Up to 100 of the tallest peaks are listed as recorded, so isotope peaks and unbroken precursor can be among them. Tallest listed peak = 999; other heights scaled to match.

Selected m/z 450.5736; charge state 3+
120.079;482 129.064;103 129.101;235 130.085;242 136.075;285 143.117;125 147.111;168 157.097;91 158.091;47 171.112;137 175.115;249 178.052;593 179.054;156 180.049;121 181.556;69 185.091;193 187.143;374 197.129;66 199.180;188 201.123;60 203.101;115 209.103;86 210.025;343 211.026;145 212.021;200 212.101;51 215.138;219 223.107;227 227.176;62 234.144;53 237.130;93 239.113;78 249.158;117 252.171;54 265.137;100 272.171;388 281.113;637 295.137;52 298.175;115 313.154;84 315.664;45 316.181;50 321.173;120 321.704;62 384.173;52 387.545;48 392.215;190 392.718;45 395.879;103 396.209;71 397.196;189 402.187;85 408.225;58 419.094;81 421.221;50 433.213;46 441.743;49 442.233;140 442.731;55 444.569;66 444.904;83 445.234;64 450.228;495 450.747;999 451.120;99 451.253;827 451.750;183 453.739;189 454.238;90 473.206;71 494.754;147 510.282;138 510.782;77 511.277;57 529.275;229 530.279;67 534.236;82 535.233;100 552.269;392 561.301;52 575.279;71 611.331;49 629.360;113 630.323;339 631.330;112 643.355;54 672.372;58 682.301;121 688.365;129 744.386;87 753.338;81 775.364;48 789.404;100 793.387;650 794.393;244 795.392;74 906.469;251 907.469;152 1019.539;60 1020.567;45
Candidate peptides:
#1 GATTLIYTHASSK, probability 99%
Explained intensity: 30%
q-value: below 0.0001
From protein: Lipase member H (LIPH, Q8WWY8)
Location: 111-123
Order taken from the database: G1-A2
Labelled peaks: b2 129.064, y1-H2O 129.101, y1-NH3 130.085, Imm-Y 136.075, y1 147.111, b3-H2O 212.101, y2 234.144, y5^2 265.137, b4-H2O 313.154, y6^2 315.664, y3 321.173, y4 392.215, y7^2 397.196, prec-H2O^3 444.569, prec-NH3^3 444.904, prec-NH3^3 13C 445.234, y8^2 453.739, y8^2 13C 454.238, y9^2 510.282, y9^2 13C 510.782, y5 529.275, y5 13C 530.279, y11^2 611.331, y6 630.323, y6 13C 631.330, y7-H2O 775.364, y7 793.387, y7 13C 794.393, y7 13C2 795.392, y8 906.469, y8 13C 907.469, y9 1019.539

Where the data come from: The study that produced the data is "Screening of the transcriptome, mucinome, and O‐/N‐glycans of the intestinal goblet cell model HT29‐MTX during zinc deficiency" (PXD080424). In terms of species, the sample is from Homo sapiens. Peptides were generated by digestion with trypsin. Which instrument and fragmentation? Orbitrap Eclipse and HCD.